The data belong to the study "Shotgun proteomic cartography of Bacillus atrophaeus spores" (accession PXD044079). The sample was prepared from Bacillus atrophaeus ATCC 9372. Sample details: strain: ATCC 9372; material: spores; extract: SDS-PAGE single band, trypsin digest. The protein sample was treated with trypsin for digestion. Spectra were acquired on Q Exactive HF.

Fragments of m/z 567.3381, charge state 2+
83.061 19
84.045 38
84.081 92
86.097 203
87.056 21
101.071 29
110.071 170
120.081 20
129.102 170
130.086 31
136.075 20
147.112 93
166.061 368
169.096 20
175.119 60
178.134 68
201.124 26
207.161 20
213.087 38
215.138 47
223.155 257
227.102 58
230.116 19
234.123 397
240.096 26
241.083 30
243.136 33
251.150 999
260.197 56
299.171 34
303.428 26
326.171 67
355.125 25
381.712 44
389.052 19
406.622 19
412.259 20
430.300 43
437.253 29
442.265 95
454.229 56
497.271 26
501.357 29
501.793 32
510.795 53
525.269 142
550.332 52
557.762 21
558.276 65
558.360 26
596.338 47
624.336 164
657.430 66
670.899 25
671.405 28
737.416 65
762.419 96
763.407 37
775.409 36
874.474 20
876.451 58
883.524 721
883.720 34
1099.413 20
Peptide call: LHPEVQAVLK
Conf.: 99%
Theoretical neutral mass: 1132.6604 Da | Error: +1.1 ppm | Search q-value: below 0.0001 | From protein: Large ribosomal subunit protein bL9 (rplI, A0ABM5M3A5) | Location: 133-142 | Species: Bacillus atrophaeus | Neutral mass: 1132.662 Da
Interpreted peaks:
251.150 b2
883.524 y8
223.155 a2
86.097 immonium L/I
110.071 immonium H
129.102 y1-H2O
624.336 int PEVQAV
525.269 int PEVQA
442.265 y8 2+
147.112 y1
84.081 immonium K-NH3
326.171 int PEV
657.430 y6
227.102 int PE
260.197 y2
454.229 int PEVQ
510.795 y9 2+
430.300 y4
84.045 immonium E-H2O
775.409 b7
299.171 int VQA
501.793 y9-H2O 2+
130.086 y1-NH3
101.071 immonium Q
558.360 y5
874.474 b8
Probably co-isolated: QENPDLYVR [z=2] - y1 175.119, y3 437.253, y4 550.332, y6 762.419, y7 876.451